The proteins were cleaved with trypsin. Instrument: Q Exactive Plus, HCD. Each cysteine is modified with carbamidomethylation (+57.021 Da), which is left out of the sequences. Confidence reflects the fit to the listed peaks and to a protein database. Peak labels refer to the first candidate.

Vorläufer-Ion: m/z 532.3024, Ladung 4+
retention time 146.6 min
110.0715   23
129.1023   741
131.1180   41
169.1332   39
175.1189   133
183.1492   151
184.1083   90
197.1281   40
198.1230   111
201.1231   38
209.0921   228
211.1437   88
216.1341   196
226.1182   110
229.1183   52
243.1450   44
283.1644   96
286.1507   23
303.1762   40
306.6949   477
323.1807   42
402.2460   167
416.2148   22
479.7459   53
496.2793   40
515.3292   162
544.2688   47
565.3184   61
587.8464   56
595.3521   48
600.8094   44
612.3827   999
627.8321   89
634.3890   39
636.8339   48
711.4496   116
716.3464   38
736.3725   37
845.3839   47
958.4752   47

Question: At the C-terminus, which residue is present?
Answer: R (arginine).

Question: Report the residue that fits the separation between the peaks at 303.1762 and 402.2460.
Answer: gap=99.0698; residue=valine (V); residue mass=99.0684

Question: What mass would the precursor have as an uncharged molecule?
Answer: Neutral mass: 2125.180 Da; formula: (m/z − 1.00728) × 4.

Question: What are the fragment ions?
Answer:
175.12 y1 +R
303.18 y2 +Q
402.25 y3 +V
515.33 y4 +L
612.38 y5 +P
306.69 y5^2
711.45 y6 +V
634.39 y11^2
243.15 b2 +NK
479.75 b8^2
544.27 b9^2 +E
600.81 b10^2 +L
286.15 y2-NH3
595.35 y5-NH3
226.12 b2-NH3
565.32 b5-H3PO4
283.16 b5-H3PO4^2
169.13 int PV-CO
183.15 int PL-CO
197.13 int PV
198.12 int SK-H2O
201.12 int LS
211.14 int PL
216.13 int SK
229.12 int VE
716.35 int PRS(ph)PVV

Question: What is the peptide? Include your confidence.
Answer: NKPRS(ph)PVVELSKVPLVQR (0.98)

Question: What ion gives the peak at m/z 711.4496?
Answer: The ion at m/z 711.4496 is y6, corresponding to the last 6 residues (VPLVQR), charge 1+.

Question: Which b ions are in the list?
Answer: b2, b8, b9 and b10.

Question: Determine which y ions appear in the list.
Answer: y1, y2, y3, y4, y5, y6 and y11.